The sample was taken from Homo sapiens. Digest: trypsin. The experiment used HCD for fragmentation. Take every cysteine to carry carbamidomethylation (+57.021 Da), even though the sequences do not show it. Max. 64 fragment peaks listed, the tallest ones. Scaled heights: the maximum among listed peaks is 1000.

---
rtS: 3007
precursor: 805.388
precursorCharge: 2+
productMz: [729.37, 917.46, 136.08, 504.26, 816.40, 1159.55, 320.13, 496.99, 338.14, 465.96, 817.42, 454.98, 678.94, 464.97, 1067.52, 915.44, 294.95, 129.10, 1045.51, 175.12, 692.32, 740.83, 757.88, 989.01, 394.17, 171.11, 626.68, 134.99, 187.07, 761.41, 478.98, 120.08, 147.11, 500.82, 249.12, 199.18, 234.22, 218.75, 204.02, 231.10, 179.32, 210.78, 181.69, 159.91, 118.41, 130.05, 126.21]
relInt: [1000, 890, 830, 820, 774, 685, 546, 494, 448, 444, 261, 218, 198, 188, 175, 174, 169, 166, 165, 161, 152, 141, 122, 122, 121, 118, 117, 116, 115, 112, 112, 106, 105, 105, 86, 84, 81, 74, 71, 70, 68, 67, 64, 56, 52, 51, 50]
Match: SSYLNQTSPQPTMR - confident, 99%
PTMs: none
Theoretical neutral mass: 1608.7566 Da
Matched intensity: 56%
Cleavages seen: 8 of 13
From protein: Serine/threonine-protein kinase PAK 5 (PAK5, Q9P286)
Position in protein: 270-283
Organism: Homo sapiens
Measured neutral mass: 1608.761 Da
Fragment ions: imm(Y) at 136.08, y(1) at 175.12, b(3)-H2O at 320.13, b(3) at 338.14, y(4) at 504.26, y(6) at 729.37, y(7) at 816.40, y(8) at 917.46, y(9) at 1045.51, y(10) at 1159.55